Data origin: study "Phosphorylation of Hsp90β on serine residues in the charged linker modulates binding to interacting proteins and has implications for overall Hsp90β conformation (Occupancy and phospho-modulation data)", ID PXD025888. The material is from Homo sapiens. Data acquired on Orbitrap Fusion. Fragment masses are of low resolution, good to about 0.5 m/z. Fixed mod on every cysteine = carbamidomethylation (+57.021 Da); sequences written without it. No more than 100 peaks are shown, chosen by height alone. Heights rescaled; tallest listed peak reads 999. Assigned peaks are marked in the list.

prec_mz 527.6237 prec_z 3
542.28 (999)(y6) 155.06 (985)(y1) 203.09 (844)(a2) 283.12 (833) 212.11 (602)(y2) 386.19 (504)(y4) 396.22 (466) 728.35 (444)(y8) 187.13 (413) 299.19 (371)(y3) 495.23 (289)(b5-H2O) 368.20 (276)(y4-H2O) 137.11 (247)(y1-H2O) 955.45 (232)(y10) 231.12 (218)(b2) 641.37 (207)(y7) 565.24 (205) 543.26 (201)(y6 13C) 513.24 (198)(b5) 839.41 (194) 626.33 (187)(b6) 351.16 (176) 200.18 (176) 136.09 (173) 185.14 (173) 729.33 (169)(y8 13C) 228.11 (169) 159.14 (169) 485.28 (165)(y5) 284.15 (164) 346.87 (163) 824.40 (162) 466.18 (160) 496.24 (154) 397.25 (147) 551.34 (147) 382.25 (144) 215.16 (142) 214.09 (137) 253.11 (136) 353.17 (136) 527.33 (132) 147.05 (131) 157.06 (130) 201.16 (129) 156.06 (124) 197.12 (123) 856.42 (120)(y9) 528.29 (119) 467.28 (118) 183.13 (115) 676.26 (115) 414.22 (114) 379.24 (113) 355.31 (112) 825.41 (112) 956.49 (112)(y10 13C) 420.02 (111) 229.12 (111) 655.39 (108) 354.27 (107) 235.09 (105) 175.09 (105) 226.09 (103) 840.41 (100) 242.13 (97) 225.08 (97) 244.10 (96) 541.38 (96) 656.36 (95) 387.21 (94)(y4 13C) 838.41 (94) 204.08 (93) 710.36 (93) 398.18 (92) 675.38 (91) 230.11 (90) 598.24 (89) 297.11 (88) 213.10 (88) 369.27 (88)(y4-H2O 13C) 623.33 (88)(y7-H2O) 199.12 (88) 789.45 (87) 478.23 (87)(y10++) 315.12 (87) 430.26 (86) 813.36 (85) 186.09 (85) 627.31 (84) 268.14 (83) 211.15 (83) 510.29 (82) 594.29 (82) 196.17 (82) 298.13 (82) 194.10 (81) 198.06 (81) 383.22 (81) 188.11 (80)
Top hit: VMPNAIVQSVGVSSGK[+8.0142] [99%]
Elemental formula: C61[13C]6H117N17[15N]2O22S; Calculated monoisotopic mass: 1579.8483 Da; Error: +0.6 ppm; Explained intensity: 43%; Taxon: Homo sapiens